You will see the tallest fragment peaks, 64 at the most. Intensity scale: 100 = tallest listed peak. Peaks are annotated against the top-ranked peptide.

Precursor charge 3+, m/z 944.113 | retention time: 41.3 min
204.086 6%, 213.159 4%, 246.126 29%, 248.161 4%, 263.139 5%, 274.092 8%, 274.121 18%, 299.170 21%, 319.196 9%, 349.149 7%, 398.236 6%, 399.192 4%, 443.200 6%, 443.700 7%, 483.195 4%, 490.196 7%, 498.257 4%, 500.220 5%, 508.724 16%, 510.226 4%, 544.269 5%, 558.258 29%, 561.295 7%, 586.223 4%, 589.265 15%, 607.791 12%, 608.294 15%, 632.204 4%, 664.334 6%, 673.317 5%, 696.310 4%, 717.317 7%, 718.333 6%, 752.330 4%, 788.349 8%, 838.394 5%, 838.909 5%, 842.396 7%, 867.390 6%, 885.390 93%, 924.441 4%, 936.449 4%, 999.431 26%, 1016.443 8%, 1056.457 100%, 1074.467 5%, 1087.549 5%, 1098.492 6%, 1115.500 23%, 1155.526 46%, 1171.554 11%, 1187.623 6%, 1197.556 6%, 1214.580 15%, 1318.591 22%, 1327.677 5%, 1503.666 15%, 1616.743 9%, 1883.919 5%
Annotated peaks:
213.159 → int. VL
246.126 → a2
248.161 → y2
263.139 → int. YV
274.121 → b2
299.170 → int. VQA
319.196 → y3
349.149 → int. GQY
398.236 → int. VLGQ
443.200 → y9^2
443.700 → y9^2 iso1
490.196 → b4
500.220 → y10^2
589.265 → b5
673.317 → y7
717.317 → b6
752.330 → y15^2
788.349 → b7
867.390 → y9-H2O
885.390 → y9
999.431 → y10
1016.443 → b9
1056.457 → y11
1098.492 → b10-NH3
1115.500 → b10
1155.526 → y12
1197.556 → b11-NH3
1214.580 → b11
1318.591 → y13
1327.677 → b12
1503.666 → y15
1616.743 → y16
Shortlist:
* C[+57.0215]ISEVQANNVVLGQYVGNPDGE[-18.0106]GEATK (about even)
* C[+57.0215]ISEVQANNVVLGQYVGNPDGEGE[-18.0106]ATK (about even)
* C[+57.0215]ISEVQANNVVLGQYVGNPD[-18.0106]GEGEATK (less likely)
Positional isomers that this scan does not fully resolve.
Protein: Glucose-6-phosphate 1-dehydrogenase (G6PD, P11413)
Position in protein: 294-320
Organism: Homo sapiens

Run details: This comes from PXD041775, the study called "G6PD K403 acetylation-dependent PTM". The analysed material came from Homo sapiens. Experimental condition: strain: HEK293T; material: immunoprecipitated Flag-tagged G6PD (gel band); extract: anti-Flag immunoprecipitation, in-gel tryptic digest. Protease: trypsin. The peptide ions were fragmented by HCD; the mass spectrometer was Q Exactive.